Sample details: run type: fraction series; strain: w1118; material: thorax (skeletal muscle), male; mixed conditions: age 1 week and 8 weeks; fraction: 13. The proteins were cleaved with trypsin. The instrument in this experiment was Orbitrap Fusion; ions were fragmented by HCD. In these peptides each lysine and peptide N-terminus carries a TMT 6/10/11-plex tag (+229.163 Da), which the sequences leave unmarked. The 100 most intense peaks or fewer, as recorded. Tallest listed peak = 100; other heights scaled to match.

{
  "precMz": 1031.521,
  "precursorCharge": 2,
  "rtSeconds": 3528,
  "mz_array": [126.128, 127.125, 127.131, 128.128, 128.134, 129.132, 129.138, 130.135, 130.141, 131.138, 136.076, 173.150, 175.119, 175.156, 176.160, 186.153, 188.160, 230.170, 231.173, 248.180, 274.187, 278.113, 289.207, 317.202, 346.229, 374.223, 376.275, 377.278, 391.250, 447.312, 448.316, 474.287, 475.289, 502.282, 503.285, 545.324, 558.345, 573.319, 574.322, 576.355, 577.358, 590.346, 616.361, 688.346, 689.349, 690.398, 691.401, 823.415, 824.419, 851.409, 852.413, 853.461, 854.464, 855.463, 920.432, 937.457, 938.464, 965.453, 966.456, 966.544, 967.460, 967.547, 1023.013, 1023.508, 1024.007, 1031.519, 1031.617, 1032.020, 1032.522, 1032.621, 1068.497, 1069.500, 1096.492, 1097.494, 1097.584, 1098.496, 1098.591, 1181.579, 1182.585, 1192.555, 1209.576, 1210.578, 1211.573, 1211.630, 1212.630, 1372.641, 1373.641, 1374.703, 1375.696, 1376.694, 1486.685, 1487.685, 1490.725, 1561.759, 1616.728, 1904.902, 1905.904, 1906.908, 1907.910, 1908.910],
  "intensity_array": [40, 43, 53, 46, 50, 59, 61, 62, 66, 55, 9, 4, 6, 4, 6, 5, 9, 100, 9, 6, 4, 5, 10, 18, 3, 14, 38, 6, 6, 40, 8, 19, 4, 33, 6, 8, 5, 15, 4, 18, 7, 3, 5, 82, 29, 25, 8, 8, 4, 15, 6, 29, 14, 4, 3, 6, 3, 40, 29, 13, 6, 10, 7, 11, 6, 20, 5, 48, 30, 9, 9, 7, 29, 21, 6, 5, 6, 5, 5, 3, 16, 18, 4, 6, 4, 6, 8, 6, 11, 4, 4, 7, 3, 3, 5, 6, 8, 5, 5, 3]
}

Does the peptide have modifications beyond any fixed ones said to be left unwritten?
No, there is none to report.

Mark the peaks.
376.275 → y1
447.312 → y2
576.355 → y3
690.398 → y4
853.461 → y5
966.544 → y6
1097.584 → y7
1211.630 → y8
1374.703 → y9
317.202 → b1
374.223 → b2
502.282 → b3
573.319 → b4
688.346 → b5
851.409 → b6
965.453 → b7
1096.492 → b8
1209.576 → b9
1372.641 → b10
1486.685 → b11
558.345 → y3-H2O
1192.555 → b9-NH3
289.207 → a1
346.229 → a2
474.287 → a3
545.324 → a4
823.415 → a6
937.457 → a7
1068.497 → a8
1181.579 → a9
1023.013 → precursor-NH3++
1031.519 → precursor++
278.113 → internal YN
136.076 → immonium Y
230.170 → tag ion
126.128 → reporter ion
127.125 → reporter ion
127.131 → reporter ion
128.128 → reporter ion
128.134 → reporter ion
129.132 → reporter ion
129.138 → reporter ion
130.135 → reporter ion
130.141 → reporter ion
131.138 → reporter ion
231.173 → tag ion iso1
377.278 → y1 iso1
448.316 → y2 iso1
475.289 → a3 iso1
503.285 → b3 iso1
574.322 → b4 iso1
577.358 → y3 iso1
689.349 → b5 iso1
691.401 → y4 iso1
824.419 → a6 iso1
852.413 → b6 iso1
854.464 → y5 iso1
855.463 → y5 iso2
938.464 → a7 iso1
966.456 → b7 iso1
967.460 → b7 iso2
967.547 → y6 iso1
1023.508 → precursor-NH3++ iso1
1024.007 → precursor-NH3++ iso2
1032.020 → precursor++ iso1
1032.522 → precursor++ iso2
1069.500 → a8 iso1
1097.494 → b8 iso1
1098.496 → b8 iso2
1098.591 → y7 iso1
1182.585 → a9 iso1
1210.578 → b9 iso1
1211.573 → b9 iso2
1212.630 → y8 iso1
1373.641 → b10 iso1

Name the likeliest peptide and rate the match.
1. SGQADYNMLYNEAK | 0.99

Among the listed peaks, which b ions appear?
b1, b2, b3, b4, b5, b6, b7, b8, b9, b10 and b11.

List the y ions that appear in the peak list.
y1, y2, y3, y4, y5, y6, y7, y8 and y9.